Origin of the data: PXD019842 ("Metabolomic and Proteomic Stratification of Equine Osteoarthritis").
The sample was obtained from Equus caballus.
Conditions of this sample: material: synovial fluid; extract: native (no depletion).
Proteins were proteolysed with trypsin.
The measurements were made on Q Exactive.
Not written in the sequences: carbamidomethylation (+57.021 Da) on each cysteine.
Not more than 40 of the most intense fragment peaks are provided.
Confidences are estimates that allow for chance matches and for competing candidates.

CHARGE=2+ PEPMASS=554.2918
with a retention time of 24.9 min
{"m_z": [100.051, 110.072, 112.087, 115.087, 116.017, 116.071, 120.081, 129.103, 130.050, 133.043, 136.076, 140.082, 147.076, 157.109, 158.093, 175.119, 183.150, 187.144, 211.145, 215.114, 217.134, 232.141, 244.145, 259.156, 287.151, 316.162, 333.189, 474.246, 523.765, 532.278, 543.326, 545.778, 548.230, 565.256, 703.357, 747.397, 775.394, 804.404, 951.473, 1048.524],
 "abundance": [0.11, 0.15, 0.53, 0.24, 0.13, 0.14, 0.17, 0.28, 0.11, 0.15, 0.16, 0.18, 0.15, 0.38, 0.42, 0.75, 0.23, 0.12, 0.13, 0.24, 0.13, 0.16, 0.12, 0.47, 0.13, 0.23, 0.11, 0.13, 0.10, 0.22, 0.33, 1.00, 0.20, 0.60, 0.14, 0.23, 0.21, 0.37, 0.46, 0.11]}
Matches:
  RFTCPLTGR (0.99)
Chemical formula: C47H78N16O13S
Precursor error: +3.2 ppm
Share of listed intensity explained: 70%
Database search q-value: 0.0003
Observed mass: 1106.569 Da
Assignments: 112.09 [imm. R-NH3] | 120.08 [imm. F] | 133.04 [imm. C(cam)] | 157.11 [y1-H2O] | 158.09 [y1-NH3] | 175.12 [y1] | 183.15 [internal PL-CO] | 211.15 [internal PL] | 215.11 [y2-NH3] | 232.14 [y2] | 287.15 [b2-NH3] | 316.16 [y3-NH3] | 333.19 [y3] | 543.33 [y5] | 545.78 [precursor-NH3++] | 548.23 [b4-NH3] | 565.26 [b4] | 703.36 [y6] | 747.40 [a6] | 775.39 [b6] | 804.40 [y7] | 951.47 [y8]